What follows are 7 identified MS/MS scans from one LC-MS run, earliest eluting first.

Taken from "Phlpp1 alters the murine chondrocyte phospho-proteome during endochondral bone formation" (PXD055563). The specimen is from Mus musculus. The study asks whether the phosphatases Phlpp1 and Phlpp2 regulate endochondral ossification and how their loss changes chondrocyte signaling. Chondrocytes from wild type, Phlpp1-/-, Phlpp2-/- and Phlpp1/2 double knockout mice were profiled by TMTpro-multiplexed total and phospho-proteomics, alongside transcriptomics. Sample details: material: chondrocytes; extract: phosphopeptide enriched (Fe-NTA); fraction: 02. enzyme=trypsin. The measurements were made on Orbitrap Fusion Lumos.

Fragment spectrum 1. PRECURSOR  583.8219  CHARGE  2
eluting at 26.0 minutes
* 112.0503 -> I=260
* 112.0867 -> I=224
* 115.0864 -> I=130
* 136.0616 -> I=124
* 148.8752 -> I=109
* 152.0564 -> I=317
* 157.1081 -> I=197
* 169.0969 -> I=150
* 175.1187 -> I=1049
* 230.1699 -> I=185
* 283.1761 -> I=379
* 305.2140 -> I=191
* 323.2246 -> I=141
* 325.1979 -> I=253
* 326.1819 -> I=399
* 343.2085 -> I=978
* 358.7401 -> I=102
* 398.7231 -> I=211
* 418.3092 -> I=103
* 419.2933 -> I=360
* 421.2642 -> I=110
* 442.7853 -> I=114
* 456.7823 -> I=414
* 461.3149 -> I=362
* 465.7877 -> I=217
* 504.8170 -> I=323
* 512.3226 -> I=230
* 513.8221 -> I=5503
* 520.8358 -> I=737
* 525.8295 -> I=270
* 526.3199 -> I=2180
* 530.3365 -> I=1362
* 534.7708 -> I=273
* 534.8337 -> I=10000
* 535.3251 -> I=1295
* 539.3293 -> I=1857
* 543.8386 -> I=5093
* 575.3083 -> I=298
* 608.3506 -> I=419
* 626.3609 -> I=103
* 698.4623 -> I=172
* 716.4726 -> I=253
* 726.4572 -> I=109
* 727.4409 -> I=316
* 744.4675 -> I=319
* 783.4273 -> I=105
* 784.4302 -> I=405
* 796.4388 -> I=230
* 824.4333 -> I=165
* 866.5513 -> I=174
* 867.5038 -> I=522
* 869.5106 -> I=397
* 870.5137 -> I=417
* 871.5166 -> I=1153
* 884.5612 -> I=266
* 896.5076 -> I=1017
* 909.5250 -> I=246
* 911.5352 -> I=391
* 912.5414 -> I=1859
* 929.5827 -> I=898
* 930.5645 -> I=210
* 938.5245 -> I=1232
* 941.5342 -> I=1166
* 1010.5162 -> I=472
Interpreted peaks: 175.1187 = y1 +R | 343.2085 = y3 +PA | 539.3293 = y5 +PV | 461.3149 = b1 +[TMTpro]-R | 824.4333 = b4 +S[Phospho]PV | 157.1081 = y1-H2O | 325.1979 = y3-H2O | 326.1819 = y3-NH3 | 608.3506 = y6-H3PO4 | 530.3365 = b2-H3PO4 | 726.4572 = b4-H3PO4 | 796.4388 = a4 | 534.8337 = precursor-H3PO4²⁺ | 575.3083 = precursor-NH3²⁺ | 112.0867 = immonium R-NH3 | 305.2140 = tag ion
Match: [TMTpro]-RS[Phospho]PVPAR - 95%
Modified residues: a TMTpro tag on the N-terminus and phosphorylation on S2
Bond coverage: 4 of 6
Stretches of unproven order: P3-V4, P5-A6

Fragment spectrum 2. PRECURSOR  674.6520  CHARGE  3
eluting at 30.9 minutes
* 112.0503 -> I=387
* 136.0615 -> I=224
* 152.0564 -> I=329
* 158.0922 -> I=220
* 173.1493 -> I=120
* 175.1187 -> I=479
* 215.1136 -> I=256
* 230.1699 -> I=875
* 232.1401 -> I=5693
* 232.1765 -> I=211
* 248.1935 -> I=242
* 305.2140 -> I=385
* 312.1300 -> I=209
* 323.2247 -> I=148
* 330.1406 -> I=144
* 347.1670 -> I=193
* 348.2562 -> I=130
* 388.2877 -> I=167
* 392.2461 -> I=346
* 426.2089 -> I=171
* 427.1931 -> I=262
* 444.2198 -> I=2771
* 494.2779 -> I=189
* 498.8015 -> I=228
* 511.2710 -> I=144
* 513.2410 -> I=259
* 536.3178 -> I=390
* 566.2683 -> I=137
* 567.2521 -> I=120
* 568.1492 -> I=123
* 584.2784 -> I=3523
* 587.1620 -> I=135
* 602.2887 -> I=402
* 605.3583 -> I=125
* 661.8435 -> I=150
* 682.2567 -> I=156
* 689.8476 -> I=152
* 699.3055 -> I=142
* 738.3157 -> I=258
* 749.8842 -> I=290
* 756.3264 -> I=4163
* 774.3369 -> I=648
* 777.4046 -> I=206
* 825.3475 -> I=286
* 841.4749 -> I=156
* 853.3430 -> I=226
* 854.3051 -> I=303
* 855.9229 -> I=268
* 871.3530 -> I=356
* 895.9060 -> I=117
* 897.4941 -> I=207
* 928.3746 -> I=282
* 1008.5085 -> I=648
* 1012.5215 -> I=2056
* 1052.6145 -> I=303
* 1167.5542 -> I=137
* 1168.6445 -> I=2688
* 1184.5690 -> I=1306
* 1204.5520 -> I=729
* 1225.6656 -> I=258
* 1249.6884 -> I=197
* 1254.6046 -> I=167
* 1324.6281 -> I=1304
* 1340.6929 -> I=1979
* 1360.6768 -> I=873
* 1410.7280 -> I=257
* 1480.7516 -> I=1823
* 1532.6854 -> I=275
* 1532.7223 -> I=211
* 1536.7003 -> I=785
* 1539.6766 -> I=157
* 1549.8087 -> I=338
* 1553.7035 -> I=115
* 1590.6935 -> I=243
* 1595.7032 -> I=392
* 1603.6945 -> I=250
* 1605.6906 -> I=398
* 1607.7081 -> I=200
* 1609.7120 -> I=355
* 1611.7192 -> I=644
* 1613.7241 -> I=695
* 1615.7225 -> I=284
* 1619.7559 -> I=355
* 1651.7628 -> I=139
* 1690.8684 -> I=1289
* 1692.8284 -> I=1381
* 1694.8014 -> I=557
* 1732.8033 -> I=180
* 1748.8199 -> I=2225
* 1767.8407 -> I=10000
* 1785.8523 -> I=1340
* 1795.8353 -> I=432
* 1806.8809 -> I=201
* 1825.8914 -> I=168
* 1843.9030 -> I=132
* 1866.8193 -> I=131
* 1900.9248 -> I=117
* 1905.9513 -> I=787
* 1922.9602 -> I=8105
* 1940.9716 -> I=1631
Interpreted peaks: 175.1187 = y1 +R | 232.1401 = y2 +G | 347.1670 = y3 +D | 444.2198 = y4 +P | 682.2567 = y6 +AS[Phospho] | 854.3051 = y8 +GD | 392.2461 = b1 +[TMTpro]-S | 498.8015 = b4²⁺ +GDK[TMTpro] | 1168.6445 = b6 +GN[Deamidated] | 1225.6656 = b7 +G | 1340.6929 = b8 +D | 895.9060 = b12²⁺ | 158.0922 = y1-NH3 | 215.1136 = y2-NH3 | 330.1406 = y3-NH3 | 426.2089 = y4-H2O | 427.1931 = y4-NH3 | 513.2410 = y5-H3PO4 | 584.2784 = y6-H3PO4 | 699.3055 = y7-H3PO4 | 756.3264 = y8-H3PO4 | 871.3530 = y9-H3PO4 | 928.3746 = y10-H3PO4 | 1360.6768 = y11-H3PO4 | 1532.7223 = y13-H3PO4 | 661.8435 = b8-H2O²⁺ | 1480.7516 = b10-H3PO4 | 1692.8284 = b12-H3PO4 | 605.3583 = internal GDK[TMTpro] | 305.2140 = tag ion
Match: [TMTpro]-SGDK[TMTpro]GN[Deamidated]GDAS[Phospho]PDGR - 90%
Modified residues: a TMTpro tag on the N-terminus, a TMTpro tag on K4, deamidation on N6 and phosphorylation on S10
Bond coverage: 9 of 13
Source protein: Krueppel-like factor 6 (Klf6, O08584)
Stretches of unproven order: G2-K4, G5-N6, A9-S10

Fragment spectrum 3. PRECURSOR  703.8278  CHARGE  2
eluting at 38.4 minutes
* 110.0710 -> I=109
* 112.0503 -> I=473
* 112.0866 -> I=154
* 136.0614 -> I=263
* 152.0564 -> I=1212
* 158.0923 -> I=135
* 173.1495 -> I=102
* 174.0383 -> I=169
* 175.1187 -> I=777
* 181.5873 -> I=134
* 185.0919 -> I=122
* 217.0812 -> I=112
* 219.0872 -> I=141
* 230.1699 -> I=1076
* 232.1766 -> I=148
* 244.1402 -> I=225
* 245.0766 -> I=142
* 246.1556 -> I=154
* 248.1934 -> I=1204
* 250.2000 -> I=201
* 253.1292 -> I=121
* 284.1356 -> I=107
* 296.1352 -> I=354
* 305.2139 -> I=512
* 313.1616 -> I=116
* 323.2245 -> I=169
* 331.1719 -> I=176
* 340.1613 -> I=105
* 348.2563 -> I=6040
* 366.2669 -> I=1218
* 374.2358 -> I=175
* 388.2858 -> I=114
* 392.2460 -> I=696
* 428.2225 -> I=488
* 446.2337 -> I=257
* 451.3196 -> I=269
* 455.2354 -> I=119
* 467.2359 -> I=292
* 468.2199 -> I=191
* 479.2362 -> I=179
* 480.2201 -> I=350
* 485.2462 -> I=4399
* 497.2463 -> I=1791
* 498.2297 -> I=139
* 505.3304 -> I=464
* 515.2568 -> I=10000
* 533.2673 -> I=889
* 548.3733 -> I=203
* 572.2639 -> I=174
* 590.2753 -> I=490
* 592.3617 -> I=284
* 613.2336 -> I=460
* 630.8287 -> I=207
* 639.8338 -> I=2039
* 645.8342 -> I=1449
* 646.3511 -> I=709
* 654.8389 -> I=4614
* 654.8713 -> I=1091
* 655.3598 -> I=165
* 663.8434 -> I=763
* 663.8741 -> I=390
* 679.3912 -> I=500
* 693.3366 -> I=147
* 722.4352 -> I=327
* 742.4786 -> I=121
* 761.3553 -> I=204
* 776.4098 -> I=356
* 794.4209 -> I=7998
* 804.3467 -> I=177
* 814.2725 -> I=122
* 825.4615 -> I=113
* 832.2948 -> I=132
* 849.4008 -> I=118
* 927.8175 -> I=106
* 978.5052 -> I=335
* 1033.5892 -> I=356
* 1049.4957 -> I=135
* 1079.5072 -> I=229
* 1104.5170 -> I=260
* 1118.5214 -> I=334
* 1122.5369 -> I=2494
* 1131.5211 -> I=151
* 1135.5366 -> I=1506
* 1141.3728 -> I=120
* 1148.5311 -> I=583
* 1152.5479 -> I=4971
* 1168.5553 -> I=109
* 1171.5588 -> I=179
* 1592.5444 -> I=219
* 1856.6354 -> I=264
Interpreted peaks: 175.1187 = y1 +R | 613.2336 = y5 | 392.2460 = b1 +[TMTpro]-S | 505.3304 = b2 +L | 592.3617 = b3 +S | 679.3912 = b4 +S | 794.4209 = b5 +D | 978.5052 = b7 +PS | 158.0923 = y1-NH3 | 244.1402 = y2-H3PO4 | 331.1719 = y3-H3PO4 | 515.2568 = y5-H3PO4 | 804.3467 = y8-H3PO4 | 776.4098 = b5-H2O | 654.8389 = precursor-H3PO4²⁺ | 112.0866 = immonium R-NH3 | 305.2139 = tag ion
Match: [TMTpro]-SLSSDPSSS[Phospho]R - 85%; or [TMTpro]-SLSSDPSS[Phospho]SR - 10%
Same sequence; the site is what is uncertain.
Modified residues: a TMTpro tag on the N-terminus and phosphorylation on S9
Bond coverage: 7 of 9
Source protein: Microtubule-associated serine/threonine-protein kinase 4 (Mast4, Q811L6)
Cleavage: one end was not made by the enzyme
Stretches of unproven order: P6-S7, S8-S9

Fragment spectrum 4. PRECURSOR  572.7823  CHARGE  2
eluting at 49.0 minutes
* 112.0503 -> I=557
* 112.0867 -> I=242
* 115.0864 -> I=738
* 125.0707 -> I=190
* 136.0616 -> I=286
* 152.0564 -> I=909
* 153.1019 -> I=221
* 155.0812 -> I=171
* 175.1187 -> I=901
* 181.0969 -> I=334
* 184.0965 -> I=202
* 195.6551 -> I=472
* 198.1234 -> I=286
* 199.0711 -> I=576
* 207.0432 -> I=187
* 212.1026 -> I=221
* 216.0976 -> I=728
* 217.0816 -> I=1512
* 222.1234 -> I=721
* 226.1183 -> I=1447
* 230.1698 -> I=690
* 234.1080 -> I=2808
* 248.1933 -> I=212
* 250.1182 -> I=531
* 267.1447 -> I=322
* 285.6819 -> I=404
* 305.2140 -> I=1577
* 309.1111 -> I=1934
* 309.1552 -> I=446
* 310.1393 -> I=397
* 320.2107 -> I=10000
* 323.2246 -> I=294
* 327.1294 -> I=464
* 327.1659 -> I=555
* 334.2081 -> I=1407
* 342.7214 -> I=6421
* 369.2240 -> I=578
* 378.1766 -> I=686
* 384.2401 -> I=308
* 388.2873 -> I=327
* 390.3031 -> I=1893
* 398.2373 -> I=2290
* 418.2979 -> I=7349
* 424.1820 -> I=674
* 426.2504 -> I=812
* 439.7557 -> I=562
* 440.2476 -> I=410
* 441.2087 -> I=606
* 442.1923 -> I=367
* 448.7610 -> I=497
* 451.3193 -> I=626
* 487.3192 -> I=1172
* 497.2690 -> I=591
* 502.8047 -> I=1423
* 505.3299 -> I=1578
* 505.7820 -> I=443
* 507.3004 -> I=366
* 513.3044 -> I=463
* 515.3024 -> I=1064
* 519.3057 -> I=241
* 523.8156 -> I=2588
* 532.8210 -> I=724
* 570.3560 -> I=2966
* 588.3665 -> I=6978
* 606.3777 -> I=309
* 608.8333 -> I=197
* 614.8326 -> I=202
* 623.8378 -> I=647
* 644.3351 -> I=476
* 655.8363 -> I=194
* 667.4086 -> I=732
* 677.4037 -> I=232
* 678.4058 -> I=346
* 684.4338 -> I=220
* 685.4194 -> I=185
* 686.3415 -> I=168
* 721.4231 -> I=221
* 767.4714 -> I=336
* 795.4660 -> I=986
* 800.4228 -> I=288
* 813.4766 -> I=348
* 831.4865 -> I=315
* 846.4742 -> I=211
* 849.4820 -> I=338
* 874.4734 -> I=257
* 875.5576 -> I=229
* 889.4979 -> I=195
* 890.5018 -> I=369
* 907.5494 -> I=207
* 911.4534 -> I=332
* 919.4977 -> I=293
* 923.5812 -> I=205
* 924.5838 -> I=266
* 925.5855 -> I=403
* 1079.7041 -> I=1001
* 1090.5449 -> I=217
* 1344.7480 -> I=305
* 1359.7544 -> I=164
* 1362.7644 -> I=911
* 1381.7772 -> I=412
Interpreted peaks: 234.1080 = y2 +TN | 418.2979 = b1 +[TMTpro]-I | 505.3299 = b2 +S | 686.3415 = b3 +T[Phospho] | 911.4534 = b5 +PQ | 216.0976 = y2-H2O | 217.0816 = y2-NH3 | 441.2087 = y4-H2O | 442.1923 = y4-NH3 | 487.3192 = b2-H2O | 588.3665 = b3-H3PO4 | 685.4194 = b4-H3PO4 | 813.4766 = b5-H3PO4 | 390.3031 = a1 | 309.1552 = internal PQT-H2O | 327.1659 = internal PQT | 305.2140 = tag ion
Match: [TMTpro]-IST[Phospho]PQTN - 98%
Modified residues: a TMTpro tag on the N-terminus and phosphorylation on T3
Bond coverage: 4 of 6
Source protein: WW domain-containing adapter protein with coiled-coil (Wac, Q924H7)
Cleavage: one end was not made by the enzyme
Stretches of unproven order: P4-Q5, T6-N7

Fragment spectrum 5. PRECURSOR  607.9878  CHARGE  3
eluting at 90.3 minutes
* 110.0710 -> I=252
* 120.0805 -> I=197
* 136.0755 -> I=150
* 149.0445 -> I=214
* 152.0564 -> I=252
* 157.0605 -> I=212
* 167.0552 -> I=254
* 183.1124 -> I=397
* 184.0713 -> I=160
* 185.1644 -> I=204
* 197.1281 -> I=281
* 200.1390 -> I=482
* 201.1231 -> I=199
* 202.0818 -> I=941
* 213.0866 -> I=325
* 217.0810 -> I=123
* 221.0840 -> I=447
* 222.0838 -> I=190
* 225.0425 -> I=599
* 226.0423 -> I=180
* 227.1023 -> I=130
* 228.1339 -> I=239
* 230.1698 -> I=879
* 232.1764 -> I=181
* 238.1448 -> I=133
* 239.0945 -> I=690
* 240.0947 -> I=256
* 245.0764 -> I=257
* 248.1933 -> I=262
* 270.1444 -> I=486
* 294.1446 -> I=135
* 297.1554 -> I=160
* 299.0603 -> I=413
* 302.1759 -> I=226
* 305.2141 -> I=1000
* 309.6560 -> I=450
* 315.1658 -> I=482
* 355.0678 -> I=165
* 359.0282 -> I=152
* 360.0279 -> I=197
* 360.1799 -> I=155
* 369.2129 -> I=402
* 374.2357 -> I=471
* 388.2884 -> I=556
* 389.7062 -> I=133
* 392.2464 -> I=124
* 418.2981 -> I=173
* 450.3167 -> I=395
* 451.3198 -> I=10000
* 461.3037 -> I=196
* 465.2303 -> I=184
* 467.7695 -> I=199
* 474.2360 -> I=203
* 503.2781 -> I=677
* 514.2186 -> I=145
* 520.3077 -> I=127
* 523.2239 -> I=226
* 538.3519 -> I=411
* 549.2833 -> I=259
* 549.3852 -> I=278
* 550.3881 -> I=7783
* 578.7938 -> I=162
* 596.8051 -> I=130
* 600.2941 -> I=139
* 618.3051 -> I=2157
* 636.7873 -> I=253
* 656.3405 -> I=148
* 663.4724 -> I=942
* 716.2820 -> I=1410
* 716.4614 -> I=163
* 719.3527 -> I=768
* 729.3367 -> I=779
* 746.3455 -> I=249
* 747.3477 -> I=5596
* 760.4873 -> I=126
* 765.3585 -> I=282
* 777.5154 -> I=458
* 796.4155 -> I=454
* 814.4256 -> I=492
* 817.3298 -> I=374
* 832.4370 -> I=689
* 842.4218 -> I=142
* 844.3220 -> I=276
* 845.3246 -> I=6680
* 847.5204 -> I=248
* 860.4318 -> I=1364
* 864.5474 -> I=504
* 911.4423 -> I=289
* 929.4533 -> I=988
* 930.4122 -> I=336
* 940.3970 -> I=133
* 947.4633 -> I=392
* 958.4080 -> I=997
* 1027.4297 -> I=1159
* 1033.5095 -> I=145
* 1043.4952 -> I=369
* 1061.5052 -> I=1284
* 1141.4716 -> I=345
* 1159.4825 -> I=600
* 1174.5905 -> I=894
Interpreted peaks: 451.3198 = y1 +K[TMTpro] | 550.3881 = y2 +V | 663.4724 = y3 +L | 777.5154 = y4 +N | 864.5474 = y5 +S | 716.2820 = b3 +[TMTpro]-S[Phospho]ED | 845.3246 = b4 +E | 958.4080 = b5 +I | 1159.4825 = b7 +SN | 760.4873 = y4-NH3 | 847.5204 = y5-NH3 | 503.2781 = b2-H3PO4 | 618.3051 = b3-H3PO4 | 747.3477 = b4-H3PO4 | 860.4318 = b5-H3PO4 | 940.3970 = b5-H2O | 947.4633 = b6-H3PO4 | 1027.4297 = b6-H2O | 1061.5052 = b7-H3PO4 | 1141.4716 = b7-H2O | 1174.5905 = b8-H3PO4 | 817.3298 = a4 | 930.4122 = a5 | 183.1124 = internal IS-H2O | 184.0713 = internal SN-H2O | 200.1390 = internal NL-CO | 201.1231 = internal IS | 202.0818 = internal SN | 217.0810 = internal ED-CO | 228.1339 = internal NL | 245.0764 = internal ED | 297.1554 = internal ISN-H2O | 315.1658 = internal ISN | 305.2141 = tag ion
Match: [TMTpro]-S[Phospho]EDEISNLVK[TMTpro] - 99%
Modified residues: a TMTpro tag on the N-terminus, phosphorylation on S1 and a TMTpro tag on K10
Bond coverage: 7 of 9
Source protein: Acetyl-CoA carboxylase 1 (Acaca, Q5SWU9)
Cleavage: one end was not made by the enzyme
Stretches of unproven order: S1-D3

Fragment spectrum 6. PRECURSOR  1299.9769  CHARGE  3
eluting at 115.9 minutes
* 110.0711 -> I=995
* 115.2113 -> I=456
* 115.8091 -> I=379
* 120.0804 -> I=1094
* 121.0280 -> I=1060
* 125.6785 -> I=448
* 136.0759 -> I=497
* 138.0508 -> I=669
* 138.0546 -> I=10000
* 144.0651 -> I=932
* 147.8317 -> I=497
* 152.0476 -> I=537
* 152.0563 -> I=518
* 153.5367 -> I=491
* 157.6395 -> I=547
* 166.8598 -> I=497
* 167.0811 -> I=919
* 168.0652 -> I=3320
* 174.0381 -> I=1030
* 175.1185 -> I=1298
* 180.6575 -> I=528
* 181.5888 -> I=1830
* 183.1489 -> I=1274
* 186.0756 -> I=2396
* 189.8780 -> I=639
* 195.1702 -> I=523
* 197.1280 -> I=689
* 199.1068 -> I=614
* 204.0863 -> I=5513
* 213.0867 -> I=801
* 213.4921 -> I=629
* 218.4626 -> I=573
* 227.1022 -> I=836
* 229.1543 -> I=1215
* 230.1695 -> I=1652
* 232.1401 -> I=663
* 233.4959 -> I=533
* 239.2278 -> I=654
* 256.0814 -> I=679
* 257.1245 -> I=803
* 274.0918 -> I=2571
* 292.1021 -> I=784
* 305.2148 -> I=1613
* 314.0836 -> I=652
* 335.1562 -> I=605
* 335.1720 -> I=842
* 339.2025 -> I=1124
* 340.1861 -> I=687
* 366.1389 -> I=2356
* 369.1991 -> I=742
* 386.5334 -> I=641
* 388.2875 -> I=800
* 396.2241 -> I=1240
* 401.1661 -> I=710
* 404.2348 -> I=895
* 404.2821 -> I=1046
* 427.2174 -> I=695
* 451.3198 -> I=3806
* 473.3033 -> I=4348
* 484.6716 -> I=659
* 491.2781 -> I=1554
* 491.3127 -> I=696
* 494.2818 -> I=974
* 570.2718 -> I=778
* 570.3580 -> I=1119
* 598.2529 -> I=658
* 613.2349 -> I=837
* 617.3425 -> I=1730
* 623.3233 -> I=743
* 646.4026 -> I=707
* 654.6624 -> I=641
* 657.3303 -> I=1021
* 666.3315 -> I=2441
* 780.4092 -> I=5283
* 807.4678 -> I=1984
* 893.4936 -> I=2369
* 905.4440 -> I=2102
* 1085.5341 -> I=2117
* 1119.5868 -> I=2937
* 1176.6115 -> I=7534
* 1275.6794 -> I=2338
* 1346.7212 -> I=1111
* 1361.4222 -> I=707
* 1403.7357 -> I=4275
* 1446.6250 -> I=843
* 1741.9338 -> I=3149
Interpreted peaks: 175.1185 = y1 +R | 232.1401 = y2 +G | 369.1991 = y3 +H | 570.2718 = y6 +GGS | 780.4092 = y8 +PL | 893.4936 = y9 +L | 1119.5868 = y11 +PE | 1176.6115 = y12 +G | 1275.6794 = y13 +V | 1346.7212 = y14 +A | 1403.7357 = y15 +G | 1741.9338 = y18 +PLQ | 404.2821 = b1 +[TMTpro]-V | 666.3315 = y7-NH3 | 473.3033 = b2-H3PO4 | 570.3580 = b3-H3PO4 | 905.4440 = b6-H3PO4 | 257.1245 = internal QGA | 339.2025 = internal PLQ | 340.1861 = internal PEL | 396.2241 = internal PLQG | 427.2174 = internal PTLD | 110.0711 = immonium H | 305.2148 = tag ion
Match: [TMTpro]-VS[Phospho]PPAS[Phospho]PTLDVELGAGEAPLQGAVGPELPLGGSHGR via the M+1 peak - 90%
Modified residues: a TMTpro tag on the N-terminus, phosphorylation on S2 and phosphorylation on S6
Bond coverage: 13 of 35
Source protein: E3 ubiquitin-protein ligase SH3RF1 (Sh3rf1, Q69ZI1)
Stretches of unproven order: S2-A18, P19-Q21, P26-E27, P29-L30, G31-S33

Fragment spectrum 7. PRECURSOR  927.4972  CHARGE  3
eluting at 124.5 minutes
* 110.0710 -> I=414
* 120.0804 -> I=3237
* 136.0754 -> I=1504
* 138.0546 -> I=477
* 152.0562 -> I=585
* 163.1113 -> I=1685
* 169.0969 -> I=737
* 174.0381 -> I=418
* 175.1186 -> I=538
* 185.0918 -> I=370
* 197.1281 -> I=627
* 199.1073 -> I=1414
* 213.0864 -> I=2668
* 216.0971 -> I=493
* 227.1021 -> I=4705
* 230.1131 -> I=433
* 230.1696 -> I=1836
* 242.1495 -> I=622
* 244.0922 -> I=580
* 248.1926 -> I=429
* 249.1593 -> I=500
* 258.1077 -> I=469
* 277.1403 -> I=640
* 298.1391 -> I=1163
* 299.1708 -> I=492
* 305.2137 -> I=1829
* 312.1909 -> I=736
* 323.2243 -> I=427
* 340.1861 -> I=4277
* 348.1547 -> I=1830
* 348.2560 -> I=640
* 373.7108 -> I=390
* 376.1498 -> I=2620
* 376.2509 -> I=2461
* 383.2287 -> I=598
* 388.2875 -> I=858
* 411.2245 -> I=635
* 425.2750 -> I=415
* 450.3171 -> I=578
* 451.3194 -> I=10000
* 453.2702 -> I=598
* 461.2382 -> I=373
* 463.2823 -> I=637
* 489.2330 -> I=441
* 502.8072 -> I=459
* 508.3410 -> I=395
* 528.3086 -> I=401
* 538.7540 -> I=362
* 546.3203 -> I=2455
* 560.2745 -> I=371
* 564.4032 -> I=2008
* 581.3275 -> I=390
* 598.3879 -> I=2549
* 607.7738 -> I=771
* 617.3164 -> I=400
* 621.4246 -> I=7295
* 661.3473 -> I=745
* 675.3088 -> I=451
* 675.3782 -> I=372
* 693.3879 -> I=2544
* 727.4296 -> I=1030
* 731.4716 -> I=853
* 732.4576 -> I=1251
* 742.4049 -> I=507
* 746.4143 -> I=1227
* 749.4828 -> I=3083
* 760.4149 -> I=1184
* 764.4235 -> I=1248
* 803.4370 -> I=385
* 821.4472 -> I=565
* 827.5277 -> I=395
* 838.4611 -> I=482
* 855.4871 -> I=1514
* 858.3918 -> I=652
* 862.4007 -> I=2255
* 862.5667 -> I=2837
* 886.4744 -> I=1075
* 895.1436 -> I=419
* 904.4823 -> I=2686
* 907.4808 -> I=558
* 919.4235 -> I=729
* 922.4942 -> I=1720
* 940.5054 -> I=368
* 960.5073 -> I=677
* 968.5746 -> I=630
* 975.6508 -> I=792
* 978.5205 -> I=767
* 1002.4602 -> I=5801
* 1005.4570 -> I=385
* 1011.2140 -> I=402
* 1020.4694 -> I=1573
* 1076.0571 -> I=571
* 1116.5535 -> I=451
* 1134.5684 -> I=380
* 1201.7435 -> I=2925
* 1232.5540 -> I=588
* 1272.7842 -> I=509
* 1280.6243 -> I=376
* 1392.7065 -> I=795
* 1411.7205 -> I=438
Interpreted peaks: 451.3194 = y1 +K[TMTpro] | 564.4032 = y2 +L | 621.4246 = y3 +G | 749.4828 = y4 +Q | 862.5667 = y5 +L | 975.6508 = y6 +I | 1201.7435 = y8 +PE | 1272.7842 = y9 +A | 376.2509 = b1 +[TMTpro]-A | 463.2823 = b2 +S | 862.4007 = b5 +TFC[Trioxidation] | 1020.4694 = b7 +GT | 731.4716 = y4-H2O | 732.4576 = y4-NH3 | 546.3203 = b3-H2O | 693.3879 = b4-H2O | 1002.4602 = b7-H2O | 348.2560 = a1 | 169.0969 = internal AP | 185.0918 = internal PD-CO | 199.1073 = internal TP | 213.0864 = internal PD | 227.1021 = internal PE | 242.1495 = internal LQ | 298.1391 = internal APE | 299.1708 = internal LQG | 340.1861 = internal PEI | 376.1498 = internal PDY | 411.2245 = internal IAPE | 453.2702 = internal PEIL | 489.2330 = internal PDYI | 560.2745 = internal PDYIA | 581.3275 = internal PEILQ | 120.0804 = immonium F | 136.0754 = immonium Y | 305.2137 = tag ion
Match: [TMTpro]-ASTFC[Trioxidation]GTPDYIAPEILQGLK[TMTpro] - 90%
Modified residues: a TMTpro tag on the N-terminus, trioxidation on C5 and a TMTpro tag on K20
Bond coverage: 12 of 19
Source protein: Protein kinase C delta type (Prkcd, P28867)
Stretches of unproven order: T3-C5, G6-T7, P8-I11, P13-E14